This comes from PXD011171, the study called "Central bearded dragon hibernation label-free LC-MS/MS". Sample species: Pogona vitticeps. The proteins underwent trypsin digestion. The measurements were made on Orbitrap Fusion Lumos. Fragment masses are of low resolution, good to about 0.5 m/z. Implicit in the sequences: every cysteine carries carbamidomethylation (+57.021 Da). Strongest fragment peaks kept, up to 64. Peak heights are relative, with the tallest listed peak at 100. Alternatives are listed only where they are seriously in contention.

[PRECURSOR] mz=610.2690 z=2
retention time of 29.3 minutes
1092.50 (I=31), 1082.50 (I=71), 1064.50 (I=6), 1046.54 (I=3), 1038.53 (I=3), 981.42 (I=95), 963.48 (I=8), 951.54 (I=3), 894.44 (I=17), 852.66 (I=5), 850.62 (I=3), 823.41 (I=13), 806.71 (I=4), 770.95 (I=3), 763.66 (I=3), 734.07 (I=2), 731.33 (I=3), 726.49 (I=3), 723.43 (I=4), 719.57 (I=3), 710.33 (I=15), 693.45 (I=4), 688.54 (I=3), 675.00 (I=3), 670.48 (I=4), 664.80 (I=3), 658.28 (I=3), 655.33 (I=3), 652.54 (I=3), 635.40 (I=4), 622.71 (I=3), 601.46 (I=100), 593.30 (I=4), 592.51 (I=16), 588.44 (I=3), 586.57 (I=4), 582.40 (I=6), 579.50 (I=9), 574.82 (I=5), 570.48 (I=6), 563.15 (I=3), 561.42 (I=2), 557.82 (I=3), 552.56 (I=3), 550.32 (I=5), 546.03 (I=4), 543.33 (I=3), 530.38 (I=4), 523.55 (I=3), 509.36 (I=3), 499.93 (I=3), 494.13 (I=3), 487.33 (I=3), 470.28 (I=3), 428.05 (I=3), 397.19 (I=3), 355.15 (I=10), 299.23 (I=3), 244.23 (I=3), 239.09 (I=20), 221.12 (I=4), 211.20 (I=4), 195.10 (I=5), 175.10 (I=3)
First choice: HTSALCNTCR - 99%
Modifications: only the fixed ones
Calculated monoisotopic mass: 1218.5234 Da
Intensity explained: 63%
Bonds covered: 7 of 9
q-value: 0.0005
Precursor neutral mass: 1218.523 Da
Order not shown by the fragments: N7-C9
Fragment ions:
175.10,y1
211.20,a2
221.12,b2-H2O
239.09,b2
397.19,b4
550.32,y4
601.46,parent-H2O 2+
670.48,b6
710.33,y5
823.41,y6
894.44,y7
963.48,y8-H2O
981.42,y8
1064.50,y9-H2O
1082.50,y9